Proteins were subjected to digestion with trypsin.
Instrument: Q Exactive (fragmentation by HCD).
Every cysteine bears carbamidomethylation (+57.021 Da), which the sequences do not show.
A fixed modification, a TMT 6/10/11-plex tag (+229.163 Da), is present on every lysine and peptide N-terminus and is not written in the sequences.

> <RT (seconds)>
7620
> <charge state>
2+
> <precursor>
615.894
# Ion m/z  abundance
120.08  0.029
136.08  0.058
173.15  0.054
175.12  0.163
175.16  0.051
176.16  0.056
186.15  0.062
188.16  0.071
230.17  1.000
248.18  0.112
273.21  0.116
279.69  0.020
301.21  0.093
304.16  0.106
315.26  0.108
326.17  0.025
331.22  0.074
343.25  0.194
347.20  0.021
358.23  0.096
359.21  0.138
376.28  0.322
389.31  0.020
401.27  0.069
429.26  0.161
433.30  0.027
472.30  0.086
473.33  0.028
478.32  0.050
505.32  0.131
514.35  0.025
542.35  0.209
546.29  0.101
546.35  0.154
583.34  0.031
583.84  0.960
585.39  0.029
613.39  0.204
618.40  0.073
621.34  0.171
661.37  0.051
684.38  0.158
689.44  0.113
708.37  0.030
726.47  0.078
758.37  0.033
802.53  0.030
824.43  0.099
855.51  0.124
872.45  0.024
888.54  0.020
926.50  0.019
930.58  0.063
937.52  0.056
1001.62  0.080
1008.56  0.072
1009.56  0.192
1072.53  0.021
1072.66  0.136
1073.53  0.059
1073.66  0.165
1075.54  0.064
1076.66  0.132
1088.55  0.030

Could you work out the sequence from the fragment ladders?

The neutral mass calculated from the precursor m/z 615.894 and charge 2+ is 1229.773 Da.

Beginning at water plus a proton (19.018), read the y ions from the C-terminus:
y1 376.28: +357.26 = K(+229.16)
y2 505.32: +129.04 = E
y3 618.40: +113.08 = L/I
y4 689.44: +71.04 = A
y5 802.53: +113.09 = L/I
y ion 930.58: +128.05 = a mass that would fit Q, or A + G
Step from the last y ion to MH+: 300.20 = A with the terminal +229.16

Series: b; read from: N-terminus; start: a proton (1.007):
b1 301.21: +300.20 = A with the terminal +229.16
b2 358.23: +57.02 = G
b3 429.26: +71.03 = A
b4 542.35: +113.09 = L/I
b5 613.39: +71.04 = A
b6 726.47: +113.08 = L/I
b7 855.51: +129.04 = E
What remains between the final b ion and the whole peptide (MH+, less water)? 357.26 = K(+229.16)

The match is AGALAIEK (calculated mass 1229.775 Da). The mass differences alone cannot distinguish L from I.

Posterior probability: 99%
Peak identities: 230.17 -> tag ion, 273.21 -> a1, 301.21 -> b1, 358.23 -> b2, 376.28 -> y1, 401.27 -> a3, 429.26 -> b3, 505.32 -> y2, 514.35 -> a4, 542.35 -> b4, 585.39 -> a5, 613.39 -> b5, 618.40 -> y3, 689.44 -> y4, 726.47 -> b6, 802.53 -> y5, 855.51 -> b7, 930.58 -> y7